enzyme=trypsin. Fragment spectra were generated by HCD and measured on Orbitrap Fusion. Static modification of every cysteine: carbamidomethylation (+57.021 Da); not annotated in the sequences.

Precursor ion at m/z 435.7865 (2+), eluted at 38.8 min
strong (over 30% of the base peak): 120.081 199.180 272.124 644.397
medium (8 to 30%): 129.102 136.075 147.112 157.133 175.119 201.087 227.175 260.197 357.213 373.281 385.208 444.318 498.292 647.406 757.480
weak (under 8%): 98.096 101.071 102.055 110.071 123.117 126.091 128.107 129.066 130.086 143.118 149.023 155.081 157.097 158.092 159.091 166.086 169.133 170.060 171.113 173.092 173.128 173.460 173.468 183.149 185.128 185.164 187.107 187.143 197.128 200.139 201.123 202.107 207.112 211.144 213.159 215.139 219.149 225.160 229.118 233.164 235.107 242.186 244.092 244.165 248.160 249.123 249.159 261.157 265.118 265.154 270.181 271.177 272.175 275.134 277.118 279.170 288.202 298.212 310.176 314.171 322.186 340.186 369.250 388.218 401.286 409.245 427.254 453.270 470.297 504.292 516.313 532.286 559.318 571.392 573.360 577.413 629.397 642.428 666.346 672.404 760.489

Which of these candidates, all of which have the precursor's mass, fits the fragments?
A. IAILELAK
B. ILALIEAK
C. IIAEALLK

The answer is C, IIAEALLK.

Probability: 99%
What each peak is: immonium E = 102.055 | y1-H2O+ = 129.102 | y1-NH3+ = 130.086 | y1+ = 147.112 | IA-CO internal = 157.133 | AE-CO internal = 173.092 | IA internal = 185.128 | a2+ = 199.180 | AE internal = 201.087 | b2+ = 227.175 | y2-H2O+ = 242.186 | y2+ = 260.197 | AEA internal = 272.124 | b3+ = 298.212 | IAE internal = 314.171 | y3+ = 373.281 | IAEA internal = 385.208 | b4-H2O+ = 409.245 | b4+ = 427.254 | y4+ = 444.318 | a5+ = 470.297 | b5+ = 498.292 | y5+ = 573.360 | y6+ = 644.397 | y7+ = 757.480